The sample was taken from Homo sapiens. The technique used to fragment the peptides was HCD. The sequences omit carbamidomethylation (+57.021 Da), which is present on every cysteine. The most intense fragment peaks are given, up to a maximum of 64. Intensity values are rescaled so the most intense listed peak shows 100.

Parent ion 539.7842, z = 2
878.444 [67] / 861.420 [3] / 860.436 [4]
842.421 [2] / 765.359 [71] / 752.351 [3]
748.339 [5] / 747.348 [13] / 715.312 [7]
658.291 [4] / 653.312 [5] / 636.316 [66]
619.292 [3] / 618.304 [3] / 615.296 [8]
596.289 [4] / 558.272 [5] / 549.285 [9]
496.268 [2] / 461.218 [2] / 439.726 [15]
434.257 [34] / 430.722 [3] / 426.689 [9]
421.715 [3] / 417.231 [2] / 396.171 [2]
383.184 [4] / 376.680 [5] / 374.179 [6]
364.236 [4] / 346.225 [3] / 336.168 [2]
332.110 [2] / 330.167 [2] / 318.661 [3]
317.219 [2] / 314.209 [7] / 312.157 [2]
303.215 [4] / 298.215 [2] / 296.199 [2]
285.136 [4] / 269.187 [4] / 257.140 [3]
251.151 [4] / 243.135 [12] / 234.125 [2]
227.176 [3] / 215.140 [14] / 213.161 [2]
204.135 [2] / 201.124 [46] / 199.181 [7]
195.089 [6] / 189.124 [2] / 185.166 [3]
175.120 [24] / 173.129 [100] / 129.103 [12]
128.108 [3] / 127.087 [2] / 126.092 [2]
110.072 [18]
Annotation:
175.120	y1
303.215	y2
434.257	y3
549.285	y4
636.316	y5
318.661	y5^2
765.359	y6
383.184	y6^2
878.444	y7
439.726	y7^2
496.268	y8^2
201.124	b2
314.209	b3
417.231	y3-17
618.304	y5-18
619.292	y5-17
747.348	y6-18
748.339	y6-17
374.179	y6-18^2
860.436	y7-18
861.420	y7-17
430.722	y7-18^2
296.199	b3-18
173.129	a2
199.181	int LL-28
215.140	int LE-28
227.176	int LL
243.135	int LE
312.157	int LES-18
330.167	int LES
332.110	int ESD
Top candidate: SLLESDMKR
Certainty: very strong, 99%
Runners-up: none
Modifications: none
Precursor mass error: +4.6 ppm
Share of listed intensity explained: 79%
Bond coverage: 8 of 8
Organism: Homo sapiens
Order taken from the database: none